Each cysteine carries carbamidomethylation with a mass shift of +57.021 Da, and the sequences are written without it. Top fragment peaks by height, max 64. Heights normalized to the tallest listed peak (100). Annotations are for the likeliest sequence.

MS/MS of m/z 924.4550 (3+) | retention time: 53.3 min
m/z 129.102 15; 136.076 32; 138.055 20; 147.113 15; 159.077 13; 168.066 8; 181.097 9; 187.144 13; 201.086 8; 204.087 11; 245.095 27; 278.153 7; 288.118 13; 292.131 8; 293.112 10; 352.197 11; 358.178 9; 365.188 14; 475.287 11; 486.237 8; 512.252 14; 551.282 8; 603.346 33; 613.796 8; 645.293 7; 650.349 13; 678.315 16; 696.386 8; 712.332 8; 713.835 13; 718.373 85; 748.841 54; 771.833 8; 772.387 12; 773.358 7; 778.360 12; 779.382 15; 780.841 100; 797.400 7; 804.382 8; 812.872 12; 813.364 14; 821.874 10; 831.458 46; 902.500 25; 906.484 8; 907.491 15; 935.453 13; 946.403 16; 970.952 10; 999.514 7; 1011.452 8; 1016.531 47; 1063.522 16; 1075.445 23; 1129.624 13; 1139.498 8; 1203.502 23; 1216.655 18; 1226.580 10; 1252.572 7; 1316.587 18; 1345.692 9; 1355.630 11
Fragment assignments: 147.113 y1 +K, 475.287 y4 +SQL, 603.346 y6 +GA, 718.373 y7 +N[Deamidated], 831.458 y8 +I, 902.500 y9 +A, 1016.531 y10 +N, 1129.624 y11 +L, 1216.655 y12 +S, 1345.692 y13 +E, 352.197 b3 +TLH, 772.387 b6 +KYE, 935.453 b7 +Y, 1063.522 b8 +Q, 1226.580 b9 +Y, 613.796 b9 2+, 1355.630 b10 +E, 678.315 b10 2+, 713.835 b11 2+ +A, 778.360 b12 2+ +E, 821.874 b13 2+ +S, 970.952 b16 2+ +LNA, 129.102 y1-H2O, 999.514 y10-NH3, 812.872 b13-H2O 2+, 813.364 b13-NH3 2+, 187.144 a2, 159.077 int AS, 201.086 int EA, 288.118 int AES, 292.131 int YQ, 293.112 int YE, 136.076 imm Y
Shortlist: {"TLHKYEYQYEAESLNAIN[Deamidated]GASQLK": "near certain"}
PTMs: deamidation on N18
Chemical formula: C123H187N31O42
Theoretical neutral mass: 2770.3450 Da
Precursor error: -0.7 ppm
Explained intensity: 54%
Backbone bonds with an ion: 16 of 23
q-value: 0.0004
Protein: Vitellogenin domain-containing protein (apobb.1, A0A8C4GX89)
Precursor neutral mass: 2770.343 Da

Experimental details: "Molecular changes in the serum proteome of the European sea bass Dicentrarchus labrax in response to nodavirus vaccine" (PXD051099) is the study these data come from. The biological material was derived from Dicentrarchus labrax. The enzyme used for digestion was trypsin. Instrument = Orbitrap Exploris 480.